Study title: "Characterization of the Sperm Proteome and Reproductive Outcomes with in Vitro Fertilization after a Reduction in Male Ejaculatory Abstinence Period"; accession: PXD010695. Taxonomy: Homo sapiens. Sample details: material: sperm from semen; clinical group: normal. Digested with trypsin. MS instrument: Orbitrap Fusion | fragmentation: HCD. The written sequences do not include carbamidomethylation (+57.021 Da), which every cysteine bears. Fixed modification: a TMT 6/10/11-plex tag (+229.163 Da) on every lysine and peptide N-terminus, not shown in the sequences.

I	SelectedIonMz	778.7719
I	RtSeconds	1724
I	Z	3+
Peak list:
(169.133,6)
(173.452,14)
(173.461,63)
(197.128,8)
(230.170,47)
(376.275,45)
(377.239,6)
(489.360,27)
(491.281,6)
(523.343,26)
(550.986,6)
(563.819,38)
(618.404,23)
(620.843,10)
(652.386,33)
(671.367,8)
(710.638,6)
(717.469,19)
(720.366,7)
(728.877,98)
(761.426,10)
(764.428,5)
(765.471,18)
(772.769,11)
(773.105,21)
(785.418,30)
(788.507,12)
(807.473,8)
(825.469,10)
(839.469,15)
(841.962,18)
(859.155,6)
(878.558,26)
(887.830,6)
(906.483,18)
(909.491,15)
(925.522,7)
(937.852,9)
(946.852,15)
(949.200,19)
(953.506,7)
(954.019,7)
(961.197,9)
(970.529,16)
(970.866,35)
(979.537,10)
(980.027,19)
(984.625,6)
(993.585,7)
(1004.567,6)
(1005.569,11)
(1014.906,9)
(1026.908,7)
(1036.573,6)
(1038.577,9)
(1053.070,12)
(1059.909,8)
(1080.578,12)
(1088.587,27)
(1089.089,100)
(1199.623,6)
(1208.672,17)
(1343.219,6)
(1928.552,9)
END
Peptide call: FNYKDNTDLIEFK
Conf.: 99%
Chemical formula: C100[13C]12H171N20[15N]3O30
Theoretical neutral mass: 2333.2876 Da
Intensity explained: 46%
Backbone bonds with an ion: 10 of 12
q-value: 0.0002
From protein: Arylamine N-acetyltransferase 1 (NAT1, P18440)
Organism: Homo sapiens
Precursor neutral mass: 2333.294 Da
Residues the ladder does not order: Y3-D5
Assigned peaks: b8++ 728.877, intact tag 230.170, y1 376.275, b5++ 563.819, y3 652.386, b9++ 785.418, y5 878.558, y2 523.343, prec-H2O+++ iso1 773.105, y4 765.471, b10++ 841.962, b11++ 906.483, y8 1208.672, y12-H2O++ 970.529, prec-H2O+++ 772.769, y12++ 979.537, b6++ 620.843, b7++ 671.367, y6 993.585, b8-NH3++ 720.366, b2 491.281, b1 377.239
Probable co-eluting peptide: AVVLM(+15.99)SHLGRPDGVPMPDKYSLAPVAVELK [z=5] - y2 489.360, y3 618.404, y4 717.469, y5 788.507, y7 984.625